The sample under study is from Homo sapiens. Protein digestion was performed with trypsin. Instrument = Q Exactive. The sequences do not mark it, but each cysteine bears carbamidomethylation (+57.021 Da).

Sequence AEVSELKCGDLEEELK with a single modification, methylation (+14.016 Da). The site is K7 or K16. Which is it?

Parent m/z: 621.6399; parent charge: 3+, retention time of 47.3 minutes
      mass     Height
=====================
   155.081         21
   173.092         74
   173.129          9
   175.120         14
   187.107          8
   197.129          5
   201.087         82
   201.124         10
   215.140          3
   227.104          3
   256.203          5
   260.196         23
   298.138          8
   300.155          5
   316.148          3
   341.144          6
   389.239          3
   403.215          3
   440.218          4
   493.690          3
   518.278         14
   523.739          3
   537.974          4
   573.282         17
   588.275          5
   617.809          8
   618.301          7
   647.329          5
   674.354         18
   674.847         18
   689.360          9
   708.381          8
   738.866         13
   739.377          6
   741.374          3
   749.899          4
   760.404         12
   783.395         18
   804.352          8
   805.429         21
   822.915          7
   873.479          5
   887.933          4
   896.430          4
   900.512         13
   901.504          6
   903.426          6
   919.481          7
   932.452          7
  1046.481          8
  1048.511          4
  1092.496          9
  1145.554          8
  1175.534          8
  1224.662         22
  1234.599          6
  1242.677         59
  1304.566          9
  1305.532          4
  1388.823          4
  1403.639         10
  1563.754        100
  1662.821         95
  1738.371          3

Site assignment: K7 (AEVSELK(me)CGDLEEELK). When tested against y2 at 260.196, y4 at 518.278 and y6 at 760.404, the placement at K7 holds and the placement at K16 does not.

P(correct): 90%
Peak assignments:
1563.754,y13
1662.821,y14
201.087,b2
173.092,a2
260.196,y2
674.354,y11^2
518.278,y4
738.866,y12^2
760.404,y6
1092.496,y9
617.809,y10^2
298.138,internal EVS-H2O
187.107,internal VS
822.915,y14-H2O^2
932.452,y8
1234.599,y10
647.329,y5
256.203,internal LK(me)
300.155,b3
896.430,y15^2
887.933,y15-NH3^2
389.239,y3
316.148,internal EVS